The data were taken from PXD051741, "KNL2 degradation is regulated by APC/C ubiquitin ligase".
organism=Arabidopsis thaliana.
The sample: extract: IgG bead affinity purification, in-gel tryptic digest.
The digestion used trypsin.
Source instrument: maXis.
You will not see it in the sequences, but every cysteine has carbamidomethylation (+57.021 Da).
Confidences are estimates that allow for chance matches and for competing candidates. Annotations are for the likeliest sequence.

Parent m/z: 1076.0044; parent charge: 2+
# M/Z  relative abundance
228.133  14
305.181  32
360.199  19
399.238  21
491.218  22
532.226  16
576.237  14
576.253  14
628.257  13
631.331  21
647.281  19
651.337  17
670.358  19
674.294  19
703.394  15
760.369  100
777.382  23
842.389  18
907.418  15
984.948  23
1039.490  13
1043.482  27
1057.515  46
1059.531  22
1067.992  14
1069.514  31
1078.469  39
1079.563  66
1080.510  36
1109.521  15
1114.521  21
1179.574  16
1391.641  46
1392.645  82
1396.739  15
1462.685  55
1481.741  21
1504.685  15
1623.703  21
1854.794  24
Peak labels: y3 = 305.18, y11 = 1179.57, y13 = 1391.64, y14 = 1462.69, b8 = 760.37, b11 = 1043.48, b12 = 1114.52, b15 = 1504.69
Top hit: ALIGSSCAPDAANFENDLASK
Confidence: highly likely, 90%
Elemental formula: C90H143N25O34S
Calculated mass: 2149.9950 Da
Precursor mass error: -0.3 ppm
Bonds covered: 7 of 20